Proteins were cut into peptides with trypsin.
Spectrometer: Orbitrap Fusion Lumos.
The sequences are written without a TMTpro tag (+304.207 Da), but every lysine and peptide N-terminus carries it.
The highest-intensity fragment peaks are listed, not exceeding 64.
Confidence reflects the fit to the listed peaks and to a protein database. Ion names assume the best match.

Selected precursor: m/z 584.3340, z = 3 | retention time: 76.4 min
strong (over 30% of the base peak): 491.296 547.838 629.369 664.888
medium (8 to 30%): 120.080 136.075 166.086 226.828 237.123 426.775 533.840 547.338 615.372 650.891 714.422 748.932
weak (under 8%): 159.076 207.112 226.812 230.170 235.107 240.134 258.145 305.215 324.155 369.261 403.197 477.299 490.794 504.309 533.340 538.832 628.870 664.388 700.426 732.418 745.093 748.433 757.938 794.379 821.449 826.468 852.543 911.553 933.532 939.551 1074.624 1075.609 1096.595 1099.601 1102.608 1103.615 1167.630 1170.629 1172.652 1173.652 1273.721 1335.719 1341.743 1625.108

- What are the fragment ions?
  - y1, 166.086
- y2, 237.123
- y3, 324.155
- b1²⁺, 369.261
- b2, 852.543
- b2²⁺, 426.775
- b3²⁺, 491.296
- b4²⁺, 547.838
- b5²⁺, 629.369
- b6²⁺, 664.888
- b7²⁺, 714.422
- b8²⁺, 757.938
- b4-H2O²⁺, 538.832
- b8-H2O²⁺, 748.932
- internal-SA, 159.076
- internal-YA-CO, 207.112
- internal-YA, 235.107
- internal-AVS-H2O, 240.134
- internal-AVS, 258.145
- F immonium, 120.080
- Y immonium, 136.075
- intact tag, 305.215

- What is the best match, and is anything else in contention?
  KDEIYAVSAF
Est. probability: 0.99

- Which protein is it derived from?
  Cytochrome-c oxidase fixP chain (fixP, Q6MK03), residues 155 to 164.

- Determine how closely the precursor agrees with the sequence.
  Against the calculated m/z of 584.3339, the error is +0.2 ppm.

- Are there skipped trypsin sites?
  1; cleavage was missed after K1.

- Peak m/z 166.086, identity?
  m/z 166.086 is labelled y1, which refers to the last residue (F), charge 1+.